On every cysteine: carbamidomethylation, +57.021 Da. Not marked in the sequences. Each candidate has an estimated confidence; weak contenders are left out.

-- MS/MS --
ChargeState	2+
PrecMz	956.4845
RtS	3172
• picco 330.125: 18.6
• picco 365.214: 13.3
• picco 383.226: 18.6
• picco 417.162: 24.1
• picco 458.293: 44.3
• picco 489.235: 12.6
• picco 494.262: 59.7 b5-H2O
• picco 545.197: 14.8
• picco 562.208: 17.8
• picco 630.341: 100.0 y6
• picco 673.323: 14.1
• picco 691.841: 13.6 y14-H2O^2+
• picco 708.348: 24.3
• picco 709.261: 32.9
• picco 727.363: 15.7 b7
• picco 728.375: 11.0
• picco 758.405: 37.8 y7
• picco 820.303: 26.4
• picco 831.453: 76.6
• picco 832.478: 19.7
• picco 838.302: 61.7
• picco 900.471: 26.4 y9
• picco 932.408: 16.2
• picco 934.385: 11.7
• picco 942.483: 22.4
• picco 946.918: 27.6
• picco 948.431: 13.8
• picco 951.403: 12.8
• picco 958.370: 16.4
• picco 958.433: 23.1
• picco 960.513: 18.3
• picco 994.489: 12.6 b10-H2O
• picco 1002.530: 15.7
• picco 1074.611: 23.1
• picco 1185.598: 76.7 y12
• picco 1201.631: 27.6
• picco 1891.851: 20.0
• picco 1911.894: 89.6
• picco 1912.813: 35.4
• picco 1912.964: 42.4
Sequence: [Gln->pyro-Glu]-QISVTQSPSTAAQPGETVK (confidence 60%)

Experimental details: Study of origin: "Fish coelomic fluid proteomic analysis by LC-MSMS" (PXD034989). The protein sample was treated with trypsin for digestion. The mass spectrometer used for acquisition was timsTOF Pro.